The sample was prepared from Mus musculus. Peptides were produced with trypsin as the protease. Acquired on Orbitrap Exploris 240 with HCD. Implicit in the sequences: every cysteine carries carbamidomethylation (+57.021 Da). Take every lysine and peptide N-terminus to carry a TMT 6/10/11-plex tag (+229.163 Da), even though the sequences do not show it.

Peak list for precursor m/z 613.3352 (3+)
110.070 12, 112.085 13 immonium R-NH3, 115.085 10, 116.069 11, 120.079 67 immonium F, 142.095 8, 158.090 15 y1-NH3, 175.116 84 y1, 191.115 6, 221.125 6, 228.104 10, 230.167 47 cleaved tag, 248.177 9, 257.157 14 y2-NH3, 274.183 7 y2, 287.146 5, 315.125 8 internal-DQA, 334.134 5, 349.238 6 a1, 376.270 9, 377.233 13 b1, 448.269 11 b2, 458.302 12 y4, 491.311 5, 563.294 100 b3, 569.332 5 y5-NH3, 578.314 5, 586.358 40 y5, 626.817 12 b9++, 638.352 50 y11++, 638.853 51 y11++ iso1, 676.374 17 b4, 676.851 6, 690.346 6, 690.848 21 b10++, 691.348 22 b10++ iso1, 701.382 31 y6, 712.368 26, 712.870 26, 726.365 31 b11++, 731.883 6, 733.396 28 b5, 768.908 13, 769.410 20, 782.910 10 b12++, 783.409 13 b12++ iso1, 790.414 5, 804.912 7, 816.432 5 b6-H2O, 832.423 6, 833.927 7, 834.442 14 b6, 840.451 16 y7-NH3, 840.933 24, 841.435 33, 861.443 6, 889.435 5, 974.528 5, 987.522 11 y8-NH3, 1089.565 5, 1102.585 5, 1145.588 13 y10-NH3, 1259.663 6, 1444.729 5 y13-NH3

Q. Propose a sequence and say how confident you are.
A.
1. FADLGTFRDQAIVR | almost certain

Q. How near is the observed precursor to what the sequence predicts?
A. From the calculated m/z, 613.3423, an error of -11.5 ppm follows.

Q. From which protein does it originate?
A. Cadherin-22 (Cdh22, Q9WTP5), residues 366 to 379.

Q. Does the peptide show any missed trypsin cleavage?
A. 1 skipped, after R8.

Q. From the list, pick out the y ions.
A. y1, y2, y4, y5, y6 and y11.